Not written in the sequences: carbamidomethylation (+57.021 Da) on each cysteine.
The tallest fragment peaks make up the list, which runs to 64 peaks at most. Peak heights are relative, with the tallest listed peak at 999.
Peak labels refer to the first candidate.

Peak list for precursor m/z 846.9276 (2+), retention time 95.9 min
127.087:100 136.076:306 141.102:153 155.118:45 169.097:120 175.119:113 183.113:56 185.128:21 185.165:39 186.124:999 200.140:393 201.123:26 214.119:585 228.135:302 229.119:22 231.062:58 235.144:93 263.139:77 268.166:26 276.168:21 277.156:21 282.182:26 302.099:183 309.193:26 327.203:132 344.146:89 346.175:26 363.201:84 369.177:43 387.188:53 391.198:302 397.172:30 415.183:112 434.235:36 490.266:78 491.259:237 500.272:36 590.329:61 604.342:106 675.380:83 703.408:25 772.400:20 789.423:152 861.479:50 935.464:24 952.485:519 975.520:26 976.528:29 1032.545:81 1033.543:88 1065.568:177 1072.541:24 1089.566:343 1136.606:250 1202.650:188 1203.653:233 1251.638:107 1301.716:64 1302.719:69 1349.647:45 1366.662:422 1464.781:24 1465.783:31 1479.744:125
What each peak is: imm. Y at 136.076; y1 at 175.119; int AI at 185.128; a2 at 186.124; int IN(+0.98)-CO at 201.123; b2 at 214.119; int IN(+0.98) at 229.119; int N(+0.98)D at 231.062; y2 at 276.168; int IY at 277.156; int N(+0.98)DA at 302.099; b3-H2O at 309.193; b3 at 327.203; int IN(+0.98)D at 344.146; y3-NH3 at 346.175; y3 at 363.201; int IYN at 391.198; int IN(+0.98)DA at 415.183; y4 at 434.235; y5 at 491.259; y6 at 604.342; y7 at 675.380; y8-NH3 at 772.400; y8 at 789.423; y9-NH3 at 935.464; y9 at 952.485; y10 at 1065.568; y11 at 1136.606; y12 at 1251.638; y13-NH3 at 1349.647; y13 at 1366.662; y14 at 1479.744
What it could be: {"NVIN(+0.98)DAIYNALGASTR": "99%"}
Formula: C72H117N21O26 | Theoretical neutral mass: 1691.8479 Da | Explained intensity: 64% | Observed mass: 1691.841 Da | Order not fixed by the main ion series: N1-V2

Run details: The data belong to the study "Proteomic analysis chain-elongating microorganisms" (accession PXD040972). Sample conditions: organism: Clostridium kluyveri-dominated enrichment culture; material: cell pellet; medium: mineral medium. Proteins were digested with trypsin. Spectra were recorded on Q Exactive using HCD fragmentation.